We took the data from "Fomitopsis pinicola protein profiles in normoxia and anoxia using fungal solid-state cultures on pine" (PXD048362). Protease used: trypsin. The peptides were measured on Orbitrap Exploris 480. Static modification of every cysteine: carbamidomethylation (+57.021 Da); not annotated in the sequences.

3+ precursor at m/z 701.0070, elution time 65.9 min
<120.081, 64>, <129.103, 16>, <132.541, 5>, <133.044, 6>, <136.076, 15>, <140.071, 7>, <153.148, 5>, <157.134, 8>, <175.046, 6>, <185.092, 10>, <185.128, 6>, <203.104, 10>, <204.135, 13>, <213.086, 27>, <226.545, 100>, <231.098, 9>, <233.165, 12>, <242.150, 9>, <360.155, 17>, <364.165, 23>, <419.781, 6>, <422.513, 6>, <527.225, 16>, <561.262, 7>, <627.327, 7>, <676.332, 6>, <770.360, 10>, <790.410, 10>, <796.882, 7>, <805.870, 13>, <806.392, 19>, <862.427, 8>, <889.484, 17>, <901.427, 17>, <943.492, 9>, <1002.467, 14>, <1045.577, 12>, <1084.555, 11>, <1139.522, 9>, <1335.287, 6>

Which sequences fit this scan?
ETFIATEGLHTGAFVYCGK, near certain

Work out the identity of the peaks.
{"120.081": "immonium F", "213.086": "b2-18", "364.165": "y3", "901.427": "y8", "360.155": "b3-18", "129.103": "y1-18", "527.225": "y4", "136.076": "immonium Y", "1002.467": "y9", "805.870": "y15^2+", "204.135": "y2", "203.104": "a2", "770.360": "y14^2+", "231.098": "b2", "1139.522": "y10", "157.134": "internal-IA-28", "862.427": "y16^2+", "796.882": "y15-18^2+", "561.262": "y10-18^2+", "185.128": "internal-IA", "133.044": "immonium C(cam)"}

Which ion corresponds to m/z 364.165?
m/z 364.165 represents y3, namely the last 3 residues (CGK), charge 1+.